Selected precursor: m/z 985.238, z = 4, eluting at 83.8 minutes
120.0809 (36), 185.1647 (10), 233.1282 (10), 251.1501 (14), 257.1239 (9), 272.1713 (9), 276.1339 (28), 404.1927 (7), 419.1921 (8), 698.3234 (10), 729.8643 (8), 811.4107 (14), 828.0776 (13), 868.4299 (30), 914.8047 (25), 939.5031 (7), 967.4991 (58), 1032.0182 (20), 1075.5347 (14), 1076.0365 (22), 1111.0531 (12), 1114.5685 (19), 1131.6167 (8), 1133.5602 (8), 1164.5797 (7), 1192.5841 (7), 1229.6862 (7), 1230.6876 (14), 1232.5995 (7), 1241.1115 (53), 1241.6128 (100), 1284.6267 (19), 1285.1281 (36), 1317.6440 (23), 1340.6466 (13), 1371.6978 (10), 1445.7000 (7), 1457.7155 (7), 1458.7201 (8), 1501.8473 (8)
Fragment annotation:
mz,ion
272.17,y2
1133.56,y9
1317.64,y11
1445.70,y12
1032.02,y18^2+
1075.53,y19^2+
1111.05,y20^2+
1192.58,y21^2+
1241.11,y22^2+
1284.63,y23^2+
251.15,b2
698.32,b6
811.41,b7
868.43,b8
967.50,b9
1114.57,b10
1457.72,b13
1232.60,y22-NH3^2+
939.50,a9
257.12,int. QQ
276.13,int. FQ
404.19,int. FQQ
419.19,int. SPYA
120.08,imm(F)
1076.04,y19^2+ isotope
1241.61,y22^2+ isotope
1285.13,y23^2+ isotope
1458.72,b13 isotope
First choice: HLAFNDLGVFQQSPYASPIAQHAQPSPWNQHAQPR [high]
Intensity explained: 82%
Cleavages seen: 16 of 34
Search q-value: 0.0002
Observed mass: 3936.923 Da

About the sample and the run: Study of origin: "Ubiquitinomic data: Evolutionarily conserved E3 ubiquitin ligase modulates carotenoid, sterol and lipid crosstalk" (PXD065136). Source organism: Phaffia rhodozyma. Sample details: strain: CBS 6938; material: cells; time: 12 h culture; extract: K-ε-GG ubiquitin remnant peptide enrichment. Proteolytic enzyme: trypsin. Acquisition details: instrument Q Exactive HF-X, fragmentation HCD.